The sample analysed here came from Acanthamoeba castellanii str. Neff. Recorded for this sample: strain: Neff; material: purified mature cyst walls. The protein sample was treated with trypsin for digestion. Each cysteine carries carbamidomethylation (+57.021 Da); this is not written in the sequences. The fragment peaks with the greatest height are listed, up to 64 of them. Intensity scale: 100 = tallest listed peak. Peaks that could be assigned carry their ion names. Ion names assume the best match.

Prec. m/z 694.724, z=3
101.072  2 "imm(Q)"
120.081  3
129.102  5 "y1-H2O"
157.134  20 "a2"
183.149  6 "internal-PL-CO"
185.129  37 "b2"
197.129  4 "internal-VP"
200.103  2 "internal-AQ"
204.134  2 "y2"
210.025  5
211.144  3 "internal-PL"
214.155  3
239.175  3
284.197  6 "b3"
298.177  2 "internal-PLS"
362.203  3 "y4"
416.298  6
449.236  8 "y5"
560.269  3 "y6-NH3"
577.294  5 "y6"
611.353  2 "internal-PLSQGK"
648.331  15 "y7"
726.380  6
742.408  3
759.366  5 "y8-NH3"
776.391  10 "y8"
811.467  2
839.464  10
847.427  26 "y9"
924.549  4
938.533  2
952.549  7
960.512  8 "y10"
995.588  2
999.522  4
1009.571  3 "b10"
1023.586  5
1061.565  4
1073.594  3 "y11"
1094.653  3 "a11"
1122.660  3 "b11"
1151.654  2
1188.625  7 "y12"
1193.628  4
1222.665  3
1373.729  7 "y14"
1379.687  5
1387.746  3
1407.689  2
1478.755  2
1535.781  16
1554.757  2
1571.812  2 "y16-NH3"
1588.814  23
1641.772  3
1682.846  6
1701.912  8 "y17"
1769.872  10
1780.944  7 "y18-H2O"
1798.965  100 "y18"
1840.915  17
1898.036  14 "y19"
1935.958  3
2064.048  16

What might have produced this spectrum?
AIVPLSQGKDIIAQAQSGTGK
Probability correct: 0.99

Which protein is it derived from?
RNA helicase (ACA1_054340, L8H7J0), residues 69 to 89.

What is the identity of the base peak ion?
That peak, m/z 1798.965, is y18: the last 18 residues (PLSQGKDIIAQAQSGTGK), charge 1+.

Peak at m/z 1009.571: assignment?
The peak at m/z 1009.571 belongs to b10, i.e. the first 10 residues (AIVPLSQGKD), charge 1+.

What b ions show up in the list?
b2, b3, b10 and b11.